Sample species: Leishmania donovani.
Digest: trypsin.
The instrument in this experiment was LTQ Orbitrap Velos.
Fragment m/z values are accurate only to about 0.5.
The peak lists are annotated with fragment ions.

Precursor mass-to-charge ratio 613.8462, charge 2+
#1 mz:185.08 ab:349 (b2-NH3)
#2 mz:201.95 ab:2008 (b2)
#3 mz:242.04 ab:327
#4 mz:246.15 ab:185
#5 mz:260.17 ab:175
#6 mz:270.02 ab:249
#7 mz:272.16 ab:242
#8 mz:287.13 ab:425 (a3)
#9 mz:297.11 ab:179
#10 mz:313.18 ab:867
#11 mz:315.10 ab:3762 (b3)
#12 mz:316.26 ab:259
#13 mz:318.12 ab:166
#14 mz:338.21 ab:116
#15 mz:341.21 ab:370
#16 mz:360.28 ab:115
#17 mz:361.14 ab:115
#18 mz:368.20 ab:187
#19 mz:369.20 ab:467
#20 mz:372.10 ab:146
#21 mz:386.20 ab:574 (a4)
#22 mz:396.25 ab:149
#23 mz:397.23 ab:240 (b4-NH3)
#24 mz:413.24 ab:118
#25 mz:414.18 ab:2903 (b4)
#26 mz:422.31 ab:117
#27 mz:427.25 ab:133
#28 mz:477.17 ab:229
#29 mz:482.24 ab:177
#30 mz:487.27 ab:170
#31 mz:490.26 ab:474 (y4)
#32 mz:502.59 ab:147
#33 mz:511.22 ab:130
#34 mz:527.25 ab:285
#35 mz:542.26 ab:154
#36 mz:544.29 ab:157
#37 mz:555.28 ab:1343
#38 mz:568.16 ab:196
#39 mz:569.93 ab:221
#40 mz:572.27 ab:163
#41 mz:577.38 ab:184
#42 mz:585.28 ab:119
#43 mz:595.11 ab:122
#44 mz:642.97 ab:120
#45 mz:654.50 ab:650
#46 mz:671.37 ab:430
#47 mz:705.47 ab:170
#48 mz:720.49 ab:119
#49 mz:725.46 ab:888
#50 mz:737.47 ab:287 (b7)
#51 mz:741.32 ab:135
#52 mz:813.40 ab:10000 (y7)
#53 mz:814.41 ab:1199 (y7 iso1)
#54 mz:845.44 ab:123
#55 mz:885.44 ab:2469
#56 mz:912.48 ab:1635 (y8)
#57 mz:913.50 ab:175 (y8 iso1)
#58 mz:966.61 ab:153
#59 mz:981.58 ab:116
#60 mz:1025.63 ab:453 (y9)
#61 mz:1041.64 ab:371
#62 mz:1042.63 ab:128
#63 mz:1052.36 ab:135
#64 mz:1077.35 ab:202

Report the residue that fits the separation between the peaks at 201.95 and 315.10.
The gap comes to 113.15. The residue that fits is leucine or isoleucine (L/I), residue mass 113.08.

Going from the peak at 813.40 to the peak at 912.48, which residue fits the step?
A difference of 99.08 is observed; it matches valine (V), residue mass 99.07.

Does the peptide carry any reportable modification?
No, none.

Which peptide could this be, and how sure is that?
SNIVPILEDAR
Certainty: 99%
Other possibilities: none

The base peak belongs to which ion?
m/z 813.40, ion y7, the last 7 residues (PILEDAR), charge 1+.

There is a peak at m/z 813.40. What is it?
Peak m/z 813.40 -> y7: the last 7 residues (PILEDAR), charge 1+.

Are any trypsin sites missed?
Zero missed sites.

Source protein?
Fibrillarin, putative (LDBPK_190090, E9BE05), residues 186 to 196; the same sequence is also encoded elsewhere (other genes: 3).